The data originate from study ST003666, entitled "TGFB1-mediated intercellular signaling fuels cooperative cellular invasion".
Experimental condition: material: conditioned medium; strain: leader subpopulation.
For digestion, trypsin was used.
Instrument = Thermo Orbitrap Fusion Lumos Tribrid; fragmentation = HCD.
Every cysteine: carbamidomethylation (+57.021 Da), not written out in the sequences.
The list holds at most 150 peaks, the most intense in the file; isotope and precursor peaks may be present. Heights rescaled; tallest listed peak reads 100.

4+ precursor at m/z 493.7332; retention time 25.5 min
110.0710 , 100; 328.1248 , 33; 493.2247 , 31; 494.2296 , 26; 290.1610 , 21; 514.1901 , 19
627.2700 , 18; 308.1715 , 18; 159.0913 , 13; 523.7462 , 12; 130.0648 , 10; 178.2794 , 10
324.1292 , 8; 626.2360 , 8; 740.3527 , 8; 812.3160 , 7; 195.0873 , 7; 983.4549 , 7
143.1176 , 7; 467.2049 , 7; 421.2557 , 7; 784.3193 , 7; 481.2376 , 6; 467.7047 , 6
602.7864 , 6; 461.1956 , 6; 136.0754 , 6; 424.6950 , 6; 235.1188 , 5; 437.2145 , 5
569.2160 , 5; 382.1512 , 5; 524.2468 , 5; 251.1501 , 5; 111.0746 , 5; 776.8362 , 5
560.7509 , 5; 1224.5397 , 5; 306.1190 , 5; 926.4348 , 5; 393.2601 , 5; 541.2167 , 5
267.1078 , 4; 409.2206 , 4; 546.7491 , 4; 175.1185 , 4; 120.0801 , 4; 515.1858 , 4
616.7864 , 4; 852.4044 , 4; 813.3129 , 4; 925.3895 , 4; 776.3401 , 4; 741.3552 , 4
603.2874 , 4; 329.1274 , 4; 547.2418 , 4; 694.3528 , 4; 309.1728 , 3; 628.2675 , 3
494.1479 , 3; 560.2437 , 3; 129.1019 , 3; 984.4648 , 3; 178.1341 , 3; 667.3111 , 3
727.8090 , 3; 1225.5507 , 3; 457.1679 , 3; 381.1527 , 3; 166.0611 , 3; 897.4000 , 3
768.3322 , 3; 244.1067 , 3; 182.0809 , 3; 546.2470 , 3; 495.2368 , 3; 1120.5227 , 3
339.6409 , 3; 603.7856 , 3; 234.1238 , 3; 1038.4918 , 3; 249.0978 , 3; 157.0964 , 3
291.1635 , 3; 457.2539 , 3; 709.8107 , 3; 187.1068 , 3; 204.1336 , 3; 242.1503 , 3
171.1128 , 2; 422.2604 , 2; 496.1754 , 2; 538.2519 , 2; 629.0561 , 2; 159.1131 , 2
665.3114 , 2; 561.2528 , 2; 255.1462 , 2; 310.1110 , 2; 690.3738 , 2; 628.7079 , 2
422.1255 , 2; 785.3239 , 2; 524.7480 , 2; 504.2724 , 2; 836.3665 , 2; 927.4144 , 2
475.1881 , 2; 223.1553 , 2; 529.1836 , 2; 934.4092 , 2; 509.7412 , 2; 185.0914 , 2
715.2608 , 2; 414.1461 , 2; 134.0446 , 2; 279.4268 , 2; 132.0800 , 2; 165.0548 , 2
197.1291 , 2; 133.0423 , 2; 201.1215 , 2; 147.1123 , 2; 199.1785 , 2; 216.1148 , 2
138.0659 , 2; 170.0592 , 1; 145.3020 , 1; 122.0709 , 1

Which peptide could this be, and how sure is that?
LGVHPTSCHGWIIGEHGD [almost certain, 98%]

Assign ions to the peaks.
Imm-H = 110.0710 | Imm-H isotope = 111.0746 | internal-GV-CO = 129.1019 | Imm-C(cam) = 133.0423 | y1 = 134.0446 | a2 = 143.1176 | internal-GV = 157.0964 | Imm-W = 159.0913 | b2 = 171.1128 | internal-HG = 195.0873 | internal-GW-CO = 216.1148 | internal-HP = 235.1188 | internal-GW = 244.1067 | internal-EH-H2O = 249.0978 | internal-EH = 267.1078 | internal-GEH-H2O = 306.1190 | y3-H2O = 310.1110 | internal-GEH = 324.1292 | y3 = 328.1248 | y3 isotope = 329.1274 | internal-GEHG = 381.1527 | internal-IGEH = 437.2145 | y4 = 457.1679 | y5-H2O = 496.1754 | y5 = 514.1901 | b10++ = 523.7462 | b10++ isotope = 524.2468 | b10++ 2nd isotope = 524.7480 | b11++ = 616.7864 | y6 = 627.2700 | y6 isotope = 628.2675 | y7 = 740.3527 | y7 isotope = 741.3552 | b8 = 852.4044 | y8 = 926.4348 | y9 = 983.4549 | y9 isotope = 984.4648 | y10 = 1120.5227

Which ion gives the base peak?
m/z 110.0710 is Imm-H: the immonium ion of histidine.

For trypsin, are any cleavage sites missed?
No, none.